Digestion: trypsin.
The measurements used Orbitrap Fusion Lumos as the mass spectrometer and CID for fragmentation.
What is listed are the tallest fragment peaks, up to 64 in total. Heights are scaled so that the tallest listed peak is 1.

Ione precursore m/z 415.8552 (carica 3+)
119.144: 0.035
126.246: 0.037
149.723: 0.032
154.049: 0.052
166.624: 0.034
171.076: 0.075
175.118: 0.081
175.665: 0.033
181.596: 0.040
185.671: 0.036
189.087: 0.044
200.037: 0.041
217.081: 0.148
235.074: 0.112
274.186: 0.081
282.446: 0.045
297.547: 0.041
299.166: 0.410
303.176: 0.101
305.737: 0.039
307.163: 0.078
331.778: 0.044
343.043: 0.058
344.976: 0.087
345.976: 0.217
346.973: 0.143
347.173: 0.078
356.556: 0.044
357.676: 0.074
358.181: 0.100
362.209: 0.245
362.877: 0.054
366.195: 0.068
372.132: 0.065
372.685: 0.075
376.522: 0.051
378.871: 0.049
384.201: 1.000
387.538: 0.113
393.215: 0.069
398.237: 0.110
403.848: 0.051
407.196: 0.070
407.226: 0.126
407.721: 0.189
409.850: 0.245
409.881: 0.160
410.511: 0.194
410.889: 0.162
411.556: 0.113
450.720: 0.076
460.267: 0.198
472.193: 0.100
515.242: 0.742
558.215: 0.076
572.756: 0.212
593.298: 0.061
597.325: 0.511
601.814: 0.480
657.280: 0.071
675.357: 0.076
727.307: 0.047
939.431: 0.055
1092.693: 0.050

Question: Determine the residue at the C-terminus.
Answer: Arginine, symbol R.

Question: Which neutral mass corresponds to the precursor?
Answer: 1244.544 Da, found by subtracting 1.00728 from the m/z and multiplying the difference by 3.

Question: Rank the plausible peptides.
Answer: TDEMLHTDQR [0.98]

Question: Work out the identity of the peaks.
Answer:
y1+: 175.118
y2+: 303.176
y7++: 450.720
y8++: 515.242
y9++: 572.756
b2+: 217.081
b6+: 727.307
b8++: 472.193
a2+: 189.087
prec-H2O+++: 409.850

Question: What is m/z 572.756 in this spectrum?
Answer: The peak at m/z 572.756 is the ion y9++, which here means the last 9 residues (DEMLHTDQR), charge 2+.

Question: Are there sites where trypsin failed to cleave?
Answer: No site was missed.

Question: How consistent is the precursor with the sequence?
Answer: -1.4 ppm, based on a calculated m/z of 415.8558.